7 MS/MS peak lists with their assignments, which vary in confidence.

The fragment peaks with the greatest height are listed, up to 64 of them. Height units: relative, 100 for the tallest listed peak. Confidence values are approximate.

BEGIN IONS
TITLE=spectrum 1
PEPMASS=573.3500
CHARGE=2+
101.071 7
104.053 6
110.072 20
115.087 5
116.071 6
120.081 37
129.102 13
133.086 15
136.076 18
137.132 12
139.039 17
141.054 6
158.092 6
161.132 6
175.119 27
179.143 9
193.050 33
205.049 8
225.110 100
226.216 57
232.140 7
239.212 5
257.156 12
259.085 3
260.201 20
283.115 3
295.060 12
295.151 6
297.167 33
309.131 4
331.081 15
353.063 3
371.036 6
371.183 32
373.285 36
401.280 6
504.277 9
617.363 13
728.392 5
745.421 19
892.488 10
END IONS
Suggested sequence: no reliable match

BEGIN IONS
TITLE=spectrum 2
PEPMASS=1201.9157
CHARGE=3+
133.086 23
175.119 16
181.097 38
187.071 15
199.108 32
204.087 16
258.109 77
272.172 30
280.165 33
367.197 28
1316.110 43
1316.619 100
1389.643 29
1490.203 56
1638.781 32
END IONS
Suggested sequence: no reliable match

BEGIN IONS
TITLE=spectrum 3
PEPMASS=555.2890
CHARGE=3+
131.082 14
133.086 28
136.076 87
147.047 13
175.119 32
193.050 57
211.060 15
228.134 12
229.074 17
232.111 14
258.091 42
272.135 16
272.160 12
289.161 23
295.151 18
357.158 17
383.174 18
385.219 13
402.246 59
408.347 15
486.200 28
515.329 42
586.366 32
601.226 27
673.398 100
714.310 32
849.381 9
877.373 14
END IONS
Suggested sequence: not identified

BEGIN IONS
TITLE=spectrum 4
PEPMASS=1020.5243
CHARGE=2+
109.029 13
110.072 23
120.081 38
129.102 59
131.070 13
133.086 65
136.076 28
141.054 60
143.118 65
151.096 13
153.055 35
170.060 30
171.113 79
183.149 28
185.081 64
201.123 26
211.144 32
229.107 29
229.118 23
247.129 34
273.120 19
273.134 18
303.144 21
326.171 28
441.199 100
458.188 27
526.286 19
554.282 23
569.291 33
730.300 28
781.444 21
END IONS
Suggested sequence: not identified

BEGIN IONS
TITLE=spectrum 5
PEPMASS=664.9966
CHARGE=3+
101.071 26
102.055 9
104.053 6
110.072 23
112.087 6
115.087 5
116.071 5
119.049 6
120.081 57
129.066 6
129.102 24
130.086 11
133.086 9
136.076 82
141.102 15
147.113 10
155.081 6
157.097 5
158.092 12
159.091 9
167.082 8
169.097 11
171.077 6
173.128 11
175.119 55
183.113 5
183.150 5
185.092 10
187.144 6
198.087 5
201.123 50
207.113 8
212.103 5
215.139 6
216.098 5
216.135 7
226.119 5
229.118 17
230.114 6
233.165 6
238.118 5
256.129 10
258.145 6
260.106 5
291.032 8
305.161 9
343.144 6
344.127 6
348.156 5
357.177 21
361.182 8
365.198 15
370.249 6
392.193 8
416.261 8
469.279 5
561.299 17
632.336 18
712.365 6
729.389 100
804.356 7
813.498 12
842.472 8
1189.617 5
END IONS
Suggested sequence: not identified

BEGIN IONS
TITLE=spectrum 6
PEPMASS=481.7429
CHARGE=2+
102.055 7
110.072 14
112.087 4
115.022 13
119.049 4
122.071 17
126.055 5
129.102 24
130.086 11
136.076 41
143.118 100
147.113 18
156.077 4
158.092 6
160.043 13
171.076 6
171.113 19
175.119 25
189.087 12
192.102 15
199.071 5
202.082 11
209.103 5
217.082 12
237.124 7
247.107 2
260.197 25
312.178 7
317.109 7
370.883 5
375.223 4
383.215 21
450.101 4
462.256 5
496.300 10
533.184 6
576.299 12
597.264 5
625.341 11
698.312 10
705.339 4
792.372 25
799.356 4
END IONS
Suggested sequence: GLSENSDLK (confident)
Calculated monoisotopic mass: 961.4716 Da
Error: -0.4 ppm
Bonds covered: 7 of 8
Peak assignments: 143.12 [a2] | 792.37 [y7] | 260.20 [y2] | 129.10 [y1-H2O] | 171.11 [b2] | 147.11 [y1] | 576.30 [y5] | 130.09 [y1-NH3] | 317.11 [int. NSD] | 102.06 [immonium E] | 462.26 [y4] | 375.22 [y3] | 705.34 [y6]

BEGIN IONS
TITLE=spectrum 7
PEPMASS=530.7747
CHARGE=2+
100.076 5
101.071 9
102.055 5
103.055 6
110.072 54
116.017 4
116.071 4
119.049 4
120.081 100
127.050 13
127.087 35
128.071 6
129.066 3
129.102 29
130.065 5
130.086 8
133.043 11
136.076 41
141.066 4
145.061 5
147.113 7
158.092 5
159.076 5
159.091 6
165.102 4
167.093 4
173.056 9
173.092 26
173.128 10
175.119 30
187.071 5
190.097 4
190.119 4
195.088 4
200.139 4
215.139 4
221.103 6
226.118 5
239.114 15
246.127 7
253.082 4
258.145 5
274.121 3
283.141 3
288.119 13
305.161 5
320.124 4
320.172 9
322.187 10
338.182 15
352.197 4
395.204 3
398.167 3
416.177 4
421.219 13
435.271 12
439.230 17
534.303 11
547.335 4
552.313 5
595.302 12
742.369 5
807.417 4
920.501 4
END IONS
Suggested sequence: unidentified

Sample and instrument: Sample source (organism): Rattus norvegicus. enzyme=trypsin.